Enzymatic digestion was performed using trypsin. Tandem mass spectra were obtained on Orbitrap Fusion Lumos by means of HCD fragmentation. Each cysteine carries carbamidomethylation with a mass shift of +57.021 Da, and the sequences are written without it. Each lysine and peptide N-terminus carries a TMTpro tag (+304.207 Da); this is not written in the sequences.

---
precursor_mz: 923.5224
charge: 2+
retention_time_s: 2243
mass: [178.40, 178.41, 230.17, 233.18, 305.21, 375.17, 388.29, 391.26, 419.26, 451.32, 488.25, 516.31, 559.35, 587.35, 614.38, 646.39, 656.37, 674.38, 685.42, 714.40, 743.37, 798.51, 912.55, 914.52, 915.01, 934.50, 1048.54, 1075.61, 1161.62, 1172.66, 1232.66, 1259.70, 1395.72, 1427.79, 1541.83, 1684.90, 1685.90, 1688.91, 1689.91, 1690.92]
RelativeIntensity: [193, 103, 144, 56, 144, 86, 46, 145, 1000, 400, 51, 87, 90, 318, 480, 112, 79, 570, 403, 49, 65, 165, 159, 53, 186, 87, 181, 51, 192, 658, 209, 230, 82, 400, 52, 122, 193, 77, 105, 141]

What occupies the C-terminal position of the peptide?
K (lysine).

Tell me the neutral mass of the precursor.
1845.030 Da, obtained as 2 × (m/z − 1.00728).

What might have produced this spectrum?
NPASPYNLAYK
Est. probability: 0.99

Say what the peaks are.
305.21: intact tag, 375.17: internal PYN, 391.26: a1, 419.26: b1, 451.32: y1, 488.25: internal PYNL, 516.31: b2, 559.35: a3, 587.35: b3, 614.38: y2, 646.39: a4, 656.37: b4-18, 674.38: b4, 685.42: y3, 714.40: y10^2, 798.51: y4, 912.55: y5, 914.52: prec-18^2, 915.01: prec-17^2, 934.50: b6, 1048.54: b7, 1075.61: y6, 1161.62: b8, 1172.66: y7, 1232.66: b9, 1259.70: y8, 1395.72: b10, 1427.79: y10

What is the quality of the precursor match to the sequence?
The theoretical m/z is 923.5214, which gives an error of +1.1 ppm.

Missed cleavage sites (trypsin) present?
None present.

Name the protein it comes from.
Renin receptor (ATP6AP2, O75787), residues 288 to 298.